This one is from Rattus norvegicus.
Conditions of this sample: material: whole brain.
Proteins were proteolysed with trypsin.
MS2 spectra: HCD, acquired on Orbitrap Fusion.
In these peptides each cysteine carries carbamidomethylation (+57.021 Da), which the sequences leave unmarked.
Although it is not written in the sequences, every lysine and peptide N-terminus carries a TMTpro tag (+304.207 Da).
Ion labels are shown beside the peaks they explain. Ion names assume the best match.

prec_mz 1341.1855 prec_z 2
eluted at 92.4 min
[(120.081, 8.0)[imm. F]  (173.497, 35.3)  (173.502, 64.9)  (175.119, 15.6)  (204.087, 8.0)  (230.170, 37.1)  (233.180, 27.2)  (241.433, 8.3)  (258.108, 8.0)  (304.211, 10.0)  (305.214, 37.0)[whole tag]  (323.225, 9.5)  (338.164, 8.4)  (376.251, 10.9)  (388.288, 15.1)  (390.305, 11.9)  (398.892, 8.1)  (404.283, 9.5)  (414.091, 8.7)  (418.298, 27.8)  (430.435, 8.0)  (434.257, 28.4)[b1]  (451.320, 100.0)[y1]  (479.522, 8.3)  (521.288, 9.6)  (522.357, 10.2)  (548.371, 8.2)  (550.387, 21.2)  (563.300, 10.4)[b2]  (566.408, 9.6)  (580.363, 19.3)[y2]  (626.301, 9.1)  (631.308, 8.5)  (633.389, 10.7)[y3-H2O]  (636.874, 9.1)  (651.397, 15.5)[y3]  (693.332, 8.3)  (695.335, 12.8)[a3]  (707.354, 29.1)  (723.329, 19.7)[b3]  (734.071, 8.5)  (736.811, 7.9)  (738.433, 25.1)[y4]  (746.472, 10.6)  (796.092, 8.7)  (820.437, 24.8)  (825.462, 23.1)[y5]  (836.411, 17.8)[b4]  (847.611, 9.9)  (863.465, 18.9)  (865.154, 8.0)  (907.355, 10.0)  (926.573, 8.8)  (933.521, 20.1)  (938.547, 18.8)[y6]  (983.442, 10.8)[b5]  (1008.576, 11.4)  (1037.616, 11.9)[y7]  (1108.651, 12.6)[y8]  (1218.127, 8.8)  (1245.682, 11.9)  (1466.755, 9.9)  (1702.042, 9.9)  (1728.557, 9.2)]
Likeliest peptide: EECLM(ox)FESGAVAVLSSAEK
Est. probability: 99%
Modifications: oxidation on M5; Molecular formula: C103[13C]14H191N23[15N]4O39S2; Theoretical neutral mass: 2680.3585 Da; Intensity explained: 37%; Backbone bonds with an ion: 13 of 18; Species: Rattus norvegicus; Observed mass: 2680.356 Da